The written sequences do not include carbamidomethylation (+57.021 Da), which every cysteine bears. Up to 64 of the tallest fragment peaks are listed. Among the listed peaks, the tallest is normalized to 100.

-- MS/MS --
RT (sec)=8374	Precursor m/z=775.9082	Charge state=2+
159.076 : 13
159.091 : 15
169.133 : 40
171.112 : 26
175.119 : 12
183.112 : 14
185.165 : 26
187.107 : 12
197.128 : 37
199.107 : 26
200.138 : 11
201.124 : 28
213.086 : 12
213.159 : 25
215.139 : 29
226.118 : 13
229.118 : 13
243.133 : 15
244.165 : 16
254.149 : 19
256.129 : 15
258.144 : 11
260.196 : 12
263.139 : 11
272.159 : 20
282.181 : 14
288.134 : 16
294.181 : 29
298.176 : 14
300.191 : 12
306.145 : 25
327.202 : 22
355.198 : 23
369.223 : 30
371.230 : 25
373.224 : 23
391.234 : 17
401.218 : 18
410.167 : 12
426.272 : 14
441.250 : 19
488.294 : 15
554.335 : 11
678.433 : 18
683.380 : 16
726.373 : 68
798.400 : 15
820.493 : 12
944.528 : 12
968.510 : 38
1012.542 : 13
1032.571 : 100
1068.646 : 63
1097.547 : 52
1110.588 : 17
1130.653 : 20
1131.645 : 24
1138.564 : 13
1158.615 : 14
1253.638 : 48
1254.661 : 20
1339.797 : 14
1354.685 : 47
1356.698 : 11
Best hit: VPTGVEGLDELFFK (0.99)
Modifications: none
Monoisotopic mass: 1549.8028 Da
Error: -0.6 ppm
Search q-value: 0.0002
Protein: KaiC domain-containing protein (aq_204, O66582)
Taxon: Aquifex aeolicus
Neutral mass: 1549.802 Da
Order taken from the database: G7-L8, F13-K14
Assignments:
y2 +FK: 294.181
y3 +F: 441.250
y4 +L: 554.335
y5 +E: 683.380
y6 +D: 798.400
y8 +GL: 968.510
y9 +E: 1097.547
y11 +GV: 1253.638
y12 +T: 1354.685
y13^2+ +P: 726.373
b2 +VP: 197.128
b3 +T: 298.176
b4 +G: 355.198
a2: 169.133
a4: 327.202
internal PTG: 256.129
internal TGV: 258.144

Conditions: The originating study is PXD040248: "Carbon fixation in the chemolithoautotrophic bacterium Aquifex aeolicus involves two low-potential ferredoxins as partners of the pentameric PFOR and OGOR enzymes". The sample was sourced from Aquifex aeolicus. Experimental condition: strain: VF5; material: cells; medium: SME mineral medium with thiosulfate under H2/CO2; time: late exponential phase; extract: total protein extract (5% SDS), S-Trap digestion. Digestion enzyme: trypsin. The peptide ions were fragmented by HCD; the mass spectrometer was Q Exactive.